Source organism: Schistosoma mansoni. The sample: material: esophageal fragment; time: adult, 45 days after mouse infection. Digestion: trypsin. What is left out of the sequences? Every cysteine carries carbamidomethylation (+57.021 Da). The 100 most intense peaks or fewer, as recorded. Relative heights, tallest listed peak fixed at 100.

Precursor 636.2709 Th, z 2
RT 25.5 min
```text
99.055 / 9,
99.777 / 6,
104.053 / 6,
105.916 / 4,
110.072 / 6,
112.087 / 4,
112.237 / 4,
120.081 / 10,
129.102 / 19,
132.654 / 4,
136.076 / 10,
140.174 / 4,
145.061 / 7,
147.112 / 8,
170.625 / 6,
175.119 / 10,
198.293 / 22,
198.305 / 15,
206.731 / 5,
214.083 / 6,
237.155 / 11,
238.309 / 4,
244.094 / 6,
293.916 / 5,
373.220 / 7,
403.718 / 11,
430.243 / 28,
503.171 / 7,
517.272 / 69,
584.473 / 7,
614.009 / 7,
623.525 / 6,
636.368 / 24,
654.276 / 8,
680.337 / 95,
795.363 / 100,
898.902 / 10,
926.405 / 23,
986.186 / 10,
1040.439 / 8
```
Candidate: GSSNMDYSGPTR
Match probability: 99%
Elemental formula: C50H78N16O21S
Precursor error: +1.9 ppm
Matched intensity: 61%
Neutral mass: 1270.527 Da
Order not fixed by the main ion series: G1-S2, P10-T11
Peak annotations:
* 795.363 = y7+
* 680.337 = y6+
* 517.272 = y5+
* 430.243 = y4+
* 926.405 = y8+
* 175.119 = y1+
* 136.076 = imm Y
* 1040.439 = y9+
* 145.061 = b2+
* 373.220 = y3+
* 214.083 = b3-H2O+
* 104.053 = imm M
* 112.087 = imm R-NH3